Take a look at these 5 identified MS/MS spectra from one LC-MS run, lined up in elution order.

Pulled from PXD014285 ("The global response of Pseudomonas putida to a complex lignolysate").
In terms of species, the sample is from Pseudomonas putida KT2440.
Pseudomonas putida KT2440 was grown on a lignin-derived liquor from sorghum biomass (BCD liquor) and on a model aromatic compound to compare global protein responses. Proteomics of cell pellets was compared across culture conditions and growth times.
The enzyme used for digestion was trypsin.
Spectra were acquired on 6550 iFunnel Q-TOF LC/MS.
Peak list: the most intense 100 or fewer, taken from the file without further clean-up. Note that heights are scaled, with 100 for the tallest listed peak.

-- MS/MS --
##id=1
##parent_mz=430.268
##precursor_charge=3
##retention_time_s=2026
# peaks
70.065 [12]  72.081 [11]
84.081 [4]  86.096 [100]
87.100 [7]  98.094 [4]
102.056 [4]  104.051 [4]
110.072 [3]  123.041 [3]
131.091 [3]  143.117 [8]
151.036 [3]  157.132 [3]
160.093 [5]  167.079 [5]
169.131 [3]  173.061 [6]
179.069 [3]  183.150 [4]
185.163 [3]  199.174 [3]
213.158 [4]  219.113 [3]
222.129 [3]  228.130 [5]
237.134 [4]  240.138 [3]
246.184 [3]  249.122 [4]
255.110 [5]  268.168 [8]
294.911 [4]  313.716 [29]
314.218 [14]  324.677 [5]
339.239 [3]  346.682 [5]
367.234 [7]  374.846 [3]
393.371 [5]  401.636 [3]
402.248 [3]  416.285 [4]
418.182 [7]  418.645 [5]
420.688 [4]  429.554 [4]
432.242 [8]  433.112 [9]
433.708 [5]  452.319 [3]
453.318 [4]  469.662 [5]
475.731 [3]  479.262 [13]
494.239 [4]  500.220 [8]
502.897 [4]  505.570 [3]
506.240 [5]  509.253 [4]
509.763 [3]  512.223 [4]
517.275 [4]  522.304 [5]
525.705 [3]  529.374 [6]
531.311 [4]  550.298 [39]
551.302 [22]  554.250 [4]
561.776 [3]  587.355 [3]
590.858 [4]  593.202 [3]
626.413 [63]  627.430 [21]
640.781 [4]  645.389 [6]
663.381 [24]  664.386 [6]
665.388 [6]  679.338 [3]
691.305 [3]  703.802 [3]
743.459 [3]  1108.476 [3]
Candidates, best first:
  HVIEALPLGVIK - 99%
Observed mass: 1287.782 Da
Residues the ladder does not order: H1-V2, I3-E4, G9-K12
Marked peaks:
imm(P): 70.065
imm(V): 72.081
imm(K-17): 84.081
imm(L/I): 86.096
imm(L/I) 13C: 87.100
imm(E): 102.056
imm(H): 110.072
VI-28 internal: 185.163
VI internal: 213.158
b2: 237.134
b4^2: 240.138
PLG internal: 268.168
y6^2: 313.716
y6^2 13C: 314.218
PLGV internal: 367.234
y4: 416.285
b4: 479.262
a5: 522.304
y5: 529.374
b5: 550.298
b5 13C: 551.302
y6: 626.413
b6: 663.381
b6 13C: 664.386

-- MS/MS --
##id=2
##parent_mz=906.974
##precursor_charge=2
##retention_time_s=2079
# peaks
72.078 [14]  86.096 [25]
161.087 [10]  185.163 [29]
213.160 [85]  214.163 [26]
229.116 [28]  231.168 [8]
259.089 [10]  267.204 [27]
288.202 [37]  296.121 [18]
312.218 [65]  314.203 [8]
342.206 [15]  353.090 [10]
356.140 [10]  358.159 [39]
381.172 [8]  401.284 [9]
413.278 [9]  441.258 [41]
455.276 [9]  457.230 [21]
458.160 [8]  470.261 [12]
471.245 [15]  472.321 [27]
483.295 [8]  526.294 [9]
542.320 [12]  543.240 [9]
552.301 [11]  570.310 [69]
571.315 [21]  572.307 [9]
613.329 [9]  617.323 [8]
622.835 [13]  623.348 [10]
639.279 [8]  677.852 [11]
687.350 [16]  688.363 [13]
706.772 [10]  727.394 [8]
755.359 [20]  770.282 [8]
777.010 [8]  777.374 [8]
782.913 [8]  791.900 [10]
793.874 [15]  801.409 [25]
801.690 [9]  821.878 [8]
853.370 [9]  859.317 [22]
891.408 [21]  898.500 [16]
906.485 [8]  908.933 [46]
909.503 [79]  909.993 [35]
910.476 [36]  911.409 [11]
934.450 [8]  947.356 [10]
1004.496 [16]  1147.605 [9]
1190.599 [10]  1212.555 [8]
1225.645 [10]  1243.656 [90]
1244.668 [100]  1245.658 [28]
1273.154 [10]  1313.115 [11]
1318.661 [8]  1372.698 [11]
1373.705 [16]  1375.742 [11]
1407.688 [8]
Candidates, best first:
  VLVEEPSEEDTIAILR - 90%
Observed mass: 1811.933 Da
Residues the ladder does not order: V1-L2, V3-E4, P6-I12, L15-R16
Marked peaks:
imm(V): 72.078
imm(L/I): 86.096
a2: 185.163
b2: 213.160
b2 13C: 214.163
y2: 288.202
VEE internal: 358.159
y3: 401.284
LVEE internal: 471.245
y4: 472.321
a5: 542.320
b5-18: 552.301
b5: 570.310
b5 13C: 571.315
y11-18^2: 613.329
y12-18^2: 677.852
y14-18^2: 791.900
y11-18: 1225.645
y11: 1243.656
y11 13C: 1244.668
y12: 1372.698
y12 13C: 1373.705

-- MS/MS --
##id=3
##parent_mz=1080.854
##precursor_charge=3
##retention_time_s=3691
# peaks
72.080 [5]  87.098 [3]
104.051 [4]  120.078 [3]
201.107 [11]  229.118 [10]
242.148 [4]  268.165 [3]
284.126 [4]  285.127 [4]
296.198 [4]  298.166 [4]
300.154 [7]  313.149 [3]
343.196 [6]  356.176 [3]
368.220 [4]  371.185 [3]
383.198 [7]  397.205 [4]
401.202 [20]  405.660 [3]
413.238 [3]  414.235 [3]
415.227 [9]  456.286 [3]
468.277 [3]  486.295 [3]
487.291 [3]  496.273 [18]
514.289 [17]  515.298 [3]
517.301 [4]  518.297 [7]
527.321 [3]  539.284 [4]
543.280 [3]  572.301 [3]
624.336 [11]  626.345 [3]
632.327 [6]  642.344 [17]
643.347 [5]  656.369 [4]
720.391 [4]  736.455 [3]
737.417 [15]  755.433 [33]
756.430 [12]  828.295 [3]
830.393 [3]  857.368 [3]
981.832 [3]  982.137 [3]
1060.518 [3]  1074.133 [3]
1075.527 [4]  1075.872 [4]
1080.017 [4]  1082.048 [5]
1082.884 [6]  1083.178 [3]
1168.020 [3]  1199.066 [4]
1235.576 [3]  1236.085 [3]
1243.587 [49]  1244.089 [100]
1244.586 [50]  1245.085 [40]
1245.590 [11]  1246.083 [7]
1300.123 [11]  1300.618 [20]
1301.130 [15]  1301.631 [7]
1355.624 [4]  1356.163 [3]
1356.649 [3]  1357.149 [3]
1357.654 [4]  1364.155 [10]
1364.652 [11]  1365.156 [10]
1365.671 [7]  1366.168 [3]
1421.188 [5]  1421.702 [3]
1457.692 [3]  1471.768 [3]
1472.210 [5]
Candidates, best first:
  VEATLQIPGGEVVANAEHEDMYAAIDALADK - 90%
Observed mass: 3239.540 Da
Residues the ladder does not order: V1-E2, P8-I25, A27-K31
Marked peaks:
imm(V): 72.080
imm(M): 104.051
b2: 229.118
IPG internal: 268.165
b3: 300.154
TLQ internal: 343.196
b4-18: 383.198
b4: 401.202
IDAL internal: 413.238
ATLQ internal: 414.235
TLQI internal: 456.286
a5: 486.295
b5-18: 496.273
b5: 514.289
y5: 517.301
PGGEVV internal: 539.284
b6-18: 624.336
y6: 632.327
b6: 642.344
b6 13C: 643.347
b7-18: 737.417
b7: 755.433
b7 13C: 756.430
y24^2: 1243.587
y24^2 13C: 1244.089
y24^2 13C2: 1244.586
y24^2 13C3: 1245.085
y25^2: 1300.123
y25^2 13C: 1300.618
y25^2 13C2: 1301.130
y25^2 13C3: 1301.631
y26^2: 1364.155
y26^2 13C: 1364.652
y26^2 13C2: 1365.156

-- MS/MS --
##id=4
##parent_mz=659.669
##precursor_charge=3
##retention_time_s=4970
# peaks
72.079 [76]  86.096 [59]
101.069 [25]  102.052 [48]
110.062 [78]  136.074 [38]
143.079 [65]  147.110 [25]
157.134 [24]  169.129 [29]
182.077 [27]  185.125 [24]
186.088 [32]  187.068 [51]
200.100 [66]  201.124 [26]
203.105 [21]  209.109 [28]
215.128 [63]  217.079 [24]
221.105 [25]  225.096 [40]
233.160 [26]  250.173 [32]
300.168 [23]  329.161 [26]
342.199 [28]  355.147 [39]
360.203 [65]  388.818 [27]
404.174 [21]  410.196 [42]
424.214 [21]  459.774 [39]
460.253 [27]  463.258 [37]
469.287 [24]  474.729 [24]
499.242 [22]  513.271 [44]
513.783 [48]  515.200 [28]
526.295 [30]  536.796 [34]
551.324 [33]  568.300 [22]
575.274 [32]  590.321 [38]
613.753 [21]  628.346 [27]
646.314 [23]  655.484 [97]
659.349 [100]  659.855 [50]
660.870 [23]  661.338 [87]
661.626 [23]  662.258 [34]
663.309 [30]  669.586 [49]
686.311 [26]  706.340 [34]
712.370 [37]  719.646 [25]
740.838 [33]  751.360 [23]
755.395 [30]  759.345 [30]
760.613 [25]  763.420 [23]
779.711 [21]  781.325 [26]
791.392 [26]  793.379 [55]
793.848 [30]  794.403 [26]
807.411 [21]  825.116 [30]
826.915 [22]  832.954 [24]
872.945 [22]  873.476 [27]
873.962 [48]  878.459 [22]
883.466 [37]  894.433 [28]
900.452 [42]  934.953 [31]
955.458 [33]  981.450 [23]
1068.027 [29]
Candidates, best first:
  AAWLAQELLSTFADDLGR - 90%
Observed mass: 1975.985 Da
Residues the ladder does not order: L4-A5, Q6-L8, D15-R18
Marked peaks:
imm(L/I): 86.096
imm(Q): 101.069
b2: 143.079
b3: 329.161
y4: 460.253
b5: 513.271
y5: 575.274
y6: 646.314
y7: 793.379
b8: 883.466
y8: 894.433
y9: 981.450

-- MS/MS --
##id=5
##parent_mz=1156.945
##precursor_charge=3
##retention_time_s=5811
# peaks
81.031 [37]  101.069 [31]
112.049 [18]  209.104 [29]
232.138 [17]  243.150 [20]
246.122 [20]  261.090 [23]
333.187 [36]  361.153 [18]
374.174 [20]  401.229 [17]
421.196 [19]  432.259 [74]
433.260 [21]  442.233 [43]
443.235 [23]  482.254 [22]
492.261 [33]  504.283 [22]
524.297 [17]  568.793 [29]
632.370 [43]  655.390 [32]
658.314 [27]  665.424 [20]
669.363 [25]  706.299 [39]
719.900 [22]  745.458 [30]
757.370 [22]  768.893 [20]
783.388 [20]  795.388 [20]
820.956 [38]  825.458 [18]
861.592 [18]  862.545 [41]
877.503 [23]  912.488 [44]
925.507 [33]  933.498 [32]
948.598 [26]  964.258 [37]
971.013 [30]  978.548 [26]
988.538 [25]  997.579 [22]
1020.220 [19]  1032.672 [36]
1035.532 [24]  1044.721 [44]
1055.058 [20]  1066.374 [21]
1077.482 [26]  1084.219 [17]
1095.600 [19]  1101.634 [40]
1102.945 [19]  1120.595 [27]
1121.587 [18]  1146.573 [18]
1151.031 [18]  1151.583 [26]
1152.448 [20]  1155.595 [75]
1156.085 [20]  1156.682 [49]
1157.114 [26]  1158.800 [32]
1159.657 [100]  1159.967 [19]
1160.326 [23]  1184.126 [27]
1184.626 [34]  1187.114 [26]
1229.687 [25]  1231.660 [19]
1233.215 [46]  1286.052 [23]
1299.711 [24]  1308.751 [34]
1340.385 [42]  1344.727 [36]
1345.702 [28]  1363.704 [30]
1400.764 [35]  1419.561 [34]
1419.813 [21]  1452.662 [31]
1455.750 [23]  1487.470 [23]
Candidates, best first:
  EMLPVVNKPLIQYGVEEALDAGLNEISIVTGR via the M+1 peak - 90%
Observed mass: 3467.813 Da (M+1 peak)
Residues the ladder does not order: E1-M2, P4-V6, N7-L19, A21-G22, N24-E25, S27-I28, G31-R32
Marked peaks:
y2: 232.138
b2: 261.090
y3: 333.187
b3: 374.174
y4: 432.259
y4 13C: 433.260
y6: 632.370
b6: 669.363
y7: 745.458
y9: 988.538
y10: 1101.634
b22^2: 1184.126
b22^2 13C: 1184.626
y12: 1229.687
b23-18^2: 1231.660
y13: 1344.727